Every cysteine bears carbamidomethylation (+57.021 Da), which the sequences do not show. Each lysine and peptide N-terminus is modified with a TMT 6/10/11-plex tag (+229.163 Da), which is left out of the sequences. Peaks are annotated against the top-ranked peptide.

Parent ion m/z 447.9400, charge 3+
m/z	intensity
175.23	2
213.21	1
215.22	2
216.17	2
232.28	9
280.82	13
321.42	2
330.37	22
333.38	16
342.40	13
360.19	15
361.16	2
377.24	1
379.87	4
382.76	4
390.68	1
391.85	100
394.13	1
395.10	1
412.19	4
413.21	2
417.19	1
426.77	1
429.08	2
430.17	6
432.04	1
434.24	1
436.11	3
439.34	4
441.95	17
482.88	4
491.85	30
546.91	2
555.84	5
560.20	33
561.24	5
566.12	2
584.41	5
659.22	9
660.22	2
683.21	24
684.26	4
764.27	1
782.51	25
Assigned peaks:
232.28	y2
360.19	y3
560.20	y5
280.82	y5^2+
659.22	y6
330.37	y6^2+
379.87	y7^2+
683.21	b5
342.40	b5^2+
782.51	b6
391.85	b6^2+
491.85	b8^2+
555.84	b9^2+
429.08	y4-H2O
333.38	b5-H2O^2+
382.76	b6-H2O^2+
439.34	b7-H2O^2+
482.88	b8-H2O^2+
441.95	precursor-H2O^3+
361.16	y3 iso1
561.24	y5 iso1
660.22	y6 iso1
684.26	b5 iso1
What it could be:
1. GVPTVVISQGR: 0.99
PTMs: only the fixed ones
Elemental formula: C56[13C]4H105N16[15N]O17
Precursor mass error: +0.2 ppm
Protein match: Dihydropyrimidinase-related protein 4 (Dpysl4, O35098)
Location: 441-451
Residues whose order the peaks leave open: G1-T4, I7-S8, G10-R11

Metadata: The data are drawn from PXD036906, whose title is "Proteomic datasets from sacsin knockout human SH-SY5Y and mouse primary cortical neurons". Sampled organism(s): Mus musculus. Enzyme: trypsin. Fragmentation was carried out by CID. Fragments were measured at unit resolution, so match them within 0.5 m/z.